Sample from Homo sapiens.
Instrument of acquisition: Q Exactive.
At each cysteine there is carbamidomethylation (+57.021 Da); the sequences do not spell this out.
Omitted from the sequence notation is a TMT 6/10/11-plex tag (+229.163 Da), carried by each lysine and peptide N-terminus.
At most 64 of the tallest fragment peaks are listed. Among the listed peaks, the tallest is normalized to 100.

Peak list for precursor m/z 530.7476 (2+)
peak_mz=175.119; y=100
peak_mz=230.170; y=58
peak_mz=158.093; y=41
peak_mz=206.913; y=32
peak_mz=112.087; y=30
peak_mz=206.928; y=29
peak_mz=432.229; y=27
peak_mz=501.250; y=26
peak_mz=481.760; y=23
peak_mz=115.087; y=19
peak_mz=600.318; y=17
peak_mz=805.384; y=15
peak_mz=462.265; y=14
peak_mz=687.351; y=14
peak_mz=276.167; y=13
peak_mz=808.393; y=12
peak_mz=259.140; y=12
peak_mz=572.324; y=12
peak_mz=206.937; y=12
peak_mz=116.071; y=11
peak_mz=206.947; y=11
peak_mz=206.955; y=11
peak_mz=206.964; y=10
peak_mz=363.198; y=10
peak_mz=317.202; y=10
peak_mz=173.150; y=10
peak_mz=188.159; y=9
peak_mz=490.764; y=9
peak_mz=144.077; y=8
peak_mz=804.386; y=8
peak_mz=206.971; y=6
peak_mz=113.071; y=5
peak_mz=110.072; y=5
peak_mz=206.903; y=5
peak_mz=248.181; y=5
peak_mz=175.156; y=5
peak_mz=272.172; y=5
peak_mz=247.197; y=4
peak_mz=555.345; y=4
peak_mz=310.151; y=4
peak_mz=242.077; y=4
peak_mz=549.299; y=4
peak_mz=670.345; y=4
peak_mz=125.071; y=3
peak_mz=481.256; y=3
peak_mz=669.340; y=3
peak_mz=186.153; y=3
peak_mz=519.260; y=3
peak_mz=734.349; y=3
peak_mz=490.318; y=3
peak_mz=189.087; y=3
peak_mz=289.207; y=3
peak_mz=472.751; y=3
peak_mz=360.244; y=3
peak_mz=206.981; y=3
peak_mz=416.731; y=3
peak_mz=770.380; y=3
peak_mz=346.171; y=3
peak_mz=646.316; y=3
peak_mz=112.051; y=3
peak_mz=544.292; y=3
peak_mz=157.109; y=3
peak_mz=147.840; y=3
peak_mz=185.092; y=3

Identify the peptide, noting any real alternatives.
SDS[Phospho]VSTR
Probability correct: 98%
Other contenders: none

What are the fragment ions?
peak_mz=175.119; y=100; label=y_1
peak_mz=230.170; y=58; label=tag ion
peak_mz=158.093; y=41; label=y_1-NH3
peak_mz=206.913; y=32; label=?
peak_mz=112.087; y=30; label=imm R-NH3
peak_mz=206.928; y=29; label=?
peak_mz=432.229; y=27; label=b_2
peak_mz=501.250; y=26; label=b_3-H3PO4
peak_mz=481.760; y=23; label=parent-H3PO4²⁺
peak_mz=115.087; y=19; label=?
peak_mz=600.318; y=17; label=b_4-H3PO4
peak_mz=805.384; y=15; label=?
peak_mz=462.265; y=14; label=y_4
peak_mz=687.351; y=14; label=b_5-H3PO4
peak_mz=276.167; y=13; label=y_2
peak_mz=808.393; y=12; label=?
peak_mz=259.140; y=12; label=y_2-NH3
peak_mz=572.324; y=12; label=?
peak_mz=206.937; y=12; label=?
peak_mz=116.071; y=11; label=?
peak_mz=206.947; y=11; label=?
peak_mz=206.955; y=11; label=?
peak_mz=206.964; y=10; label=?
peak_mz=363.198; y=10; label=y_3
peak_mz=317.202; y=10; label=b_1
peak_mz=173.150; y=10; label=?
peak_mz=188.159; y=9; label=?
peak_mz=490.764; y=9; label=?
peak_mz=144.077; y=8; label=?
peak_mz=804.386; y=8; label=?
peak_mz=206.971; y=6; label=?
peak_mz=113.071; y=5; label=?
peak_mz=110.072; y=5; label=?
peak_mz=206.903; y=5; label=?
peak_mz=248.181; y=5; label=?
peak_mz=175.156; y=5; label=?
peak_mz=272.172; y=5; label=?
peak_mz=247.197; y=4; label=?
peak_mz=555.345; y=4; label=?
peak_mz=310.151; y=4; label=?
peak_mz=242.077; y=4; label=?
peak_mz=549.299; y=4; label=?
peak_mz=670.345; y=4; label=?
peak_mz=125.071; y=3; label=?
peak_mz=481.256; y=3; label=?
peak_mz=669.340; y=3; label=?
peak_mz=186.153; y=3; label=?
peak_mz=519.260; y=3; label=?
peak_mz=734.349; y=3; label=?
peak_mz=490.318; y=3; label=?
peak_mz=189.087; y=3; label=internal ST
peak_mz=289.207; y=3; label=a_1
peak_mz=472.751; y=3; label=?
peak_mz=360.244; y=3; label=?
peak_mz=206.981; y=3; label=?
peak_mz=416.731; y=3; label=?
peak_mz=770.380; y=3; label=?
peak_mz=346.171; y=3; label=y_3-NH3
peak_mz=646.316; y=3; label=y_6-H3PO4
peak_mz=112.051; y=3; label=?
peak_mz=544.292; y=3; label=?
peak_mz=157.109; y=3; label=y_1-H2O
peak_mz=147.840; y=3; label=?
peak_mz=185.092; y=3; label=?

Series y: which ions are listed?
y1, y2, y3 and y4.